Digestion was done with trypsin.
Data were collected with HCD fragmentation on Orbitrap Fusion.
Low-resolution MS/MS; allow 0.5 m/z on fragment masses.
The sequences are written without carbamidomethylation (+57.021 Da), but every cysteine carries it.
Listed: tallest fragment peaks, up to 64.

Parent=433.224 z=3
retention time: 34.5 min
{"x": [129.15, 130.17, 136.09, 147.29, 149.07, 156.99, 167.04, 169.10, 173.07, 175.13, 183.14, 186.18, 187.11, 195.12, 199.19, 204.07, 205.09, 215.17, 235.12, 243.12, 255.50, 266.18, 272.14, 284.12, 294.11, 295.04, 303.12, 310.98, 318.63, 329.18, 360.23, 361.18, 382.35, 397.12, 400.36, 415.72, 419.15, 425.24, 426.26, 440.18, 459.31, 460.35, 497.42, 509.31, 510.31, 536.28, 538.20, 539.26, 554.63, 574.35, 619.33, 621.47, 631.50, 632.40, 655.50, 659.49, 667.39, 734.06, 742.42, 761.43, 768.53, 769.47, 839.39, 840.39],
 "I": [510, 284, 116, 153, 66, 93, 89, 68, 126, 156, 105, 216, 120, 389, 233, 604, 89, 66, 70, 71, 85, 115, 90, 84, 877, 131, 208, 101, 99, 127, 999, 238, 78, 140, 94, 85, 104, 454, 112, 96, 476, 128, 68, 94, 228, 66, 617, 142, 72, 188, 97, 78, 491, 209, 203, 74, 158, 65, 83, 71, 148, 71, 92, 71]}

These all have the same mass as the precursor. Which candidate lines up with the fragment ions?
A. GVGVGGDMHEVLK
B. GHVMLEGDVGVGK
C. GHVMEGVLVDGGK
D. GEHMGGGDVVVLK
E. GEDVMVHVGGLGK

Answer: B, GHVMLEGDVGVGK. How many b and y ions does each candidate match? 3 for A, 13 for B, 7 for C, 4 for D and 6 for E.

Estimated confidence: 99%
Peak annotations: 129.15 y1-H2O | 147.29 y1 | 167.04 a2 | 186.18 y2-H2O | 195.12 b2 | 204.07 y2 | 266.18 a3 | 294.11 b3 | 303.12 y3 | 360.23 y4 | 361.18 y4 13C | 425.24 b4 | 426.26 b4 13C | 459.31 y5 | 460.35 y5 13C | 538.20 b5 | 539.26 b5 13C | 574.35 y6 | 631.50 y7 | 632.40 y7 13C | 667.39 b6 | 839.39 b8